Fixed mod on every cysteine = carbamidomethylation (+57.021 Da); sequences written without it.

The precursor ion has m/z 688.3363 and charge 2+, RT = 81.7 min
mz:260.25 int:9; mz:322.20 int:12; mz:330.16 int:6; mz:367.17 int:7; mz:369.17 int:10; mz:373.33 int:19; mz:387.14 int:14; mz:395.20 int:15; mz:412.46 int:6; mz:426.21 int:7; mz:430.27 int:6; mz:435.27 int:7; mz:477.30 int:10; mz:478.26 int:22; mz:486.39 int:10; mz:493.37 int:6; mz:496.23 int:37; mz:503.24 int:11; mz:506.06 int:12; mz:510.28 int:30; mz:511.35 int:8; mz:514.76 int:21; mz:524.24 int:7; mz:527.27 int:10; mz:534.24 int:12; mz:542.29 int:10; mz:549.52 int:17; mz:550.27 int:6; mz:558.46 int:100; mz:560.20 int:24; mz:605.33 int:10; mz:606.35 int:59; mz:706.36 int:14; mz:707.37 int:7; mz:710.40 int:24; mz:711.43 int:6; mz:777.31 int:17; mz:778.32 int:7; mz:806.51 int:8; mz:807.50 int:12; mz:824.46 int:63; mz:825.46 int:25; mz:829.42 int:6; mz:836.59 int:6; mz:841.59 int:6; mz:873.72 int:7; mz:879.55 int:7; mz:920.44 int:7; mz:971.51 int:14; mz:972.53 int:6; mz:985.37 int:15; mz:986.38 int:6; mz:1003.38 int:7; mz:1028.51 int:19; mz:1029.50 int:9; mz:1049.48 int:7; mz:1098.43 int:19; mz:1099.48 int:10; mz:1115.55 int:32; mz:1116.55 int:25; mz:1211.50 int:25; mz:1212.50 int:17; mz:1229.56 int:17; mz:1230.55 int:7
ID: EMSGFNEAHLLK
Match probability: 99%
Molecular formula: C60H94N16O19S | Calculated mass: 1374.6602 Da | Mass error: -1.6 ppm | Matched intensity: 61% | Backbone bonds with an ion: 9 of 11 | Protein: Flagellar assembly protein FliH (B9G79_02460, A0A1Z3N4W5) | Residues: 133-144 | Species: Bdellovibrio bacteriovorus | Observed mass: 1374.658 Da | Order taken from the database: E1-M2, E7-A8
Identified fragments: {"260.25": "y(2)", "330.16": "b(3)-H2O", "373.33": "y(3)", "387.14": "b(4)-H2O", "486.39": "y(8)++", "510.28": "y(4)", "511.35": "y(4) iso1", "514.76": "y(9)++", "524.24": "a(5)", "534.24": "b(5)-H2O", "558.46": "y(10)++", "606.35": "b(11)-H2O++", "710.40": "y(6)", "711.43": "y(6) iso1", "777.31": "b(7)-H2O", "806.51": "y(7)-H2O", "824.46": "y(7)", "825.46": "y(7) iso1", "971.51": "y(8)", "972.53": "y(8) iso1", "985.37": "b(9)-H2O", "1003.38": "b(9)", "1028.51": "y(9)", "1029.50": "y(9) iso1", "1098.43": "b(10)-H2O", "1115.55": "y(10)", "1211.50": "b(11)-H2O", "1229.56": "b(11)", "1230.55": "b(11) iso1"}

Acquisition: Whole cell extracts or sucrose-gradient fractions digested with LysC/trypsin (iST PreOmics kit); nano-LC C18 with DMSO/formic acid gradients; data-dependent positive mode on Q Exactive (HCD) or LTQ Orbitrap Velos (CID); MaxQuant label-free quantification. Conditions of this sample: organism: Bdellovibrio bacteriovorus; material: cells; extract: sucrose gradient top fraction (soluble cytosolic proteins); method: LTQ Orbitrap Velos, CID, 120 min stepped gradient. Cleaved with trypsin. The fragments were produced by CID. Fragment masses are of low resolution, good to about 0.5 m/z.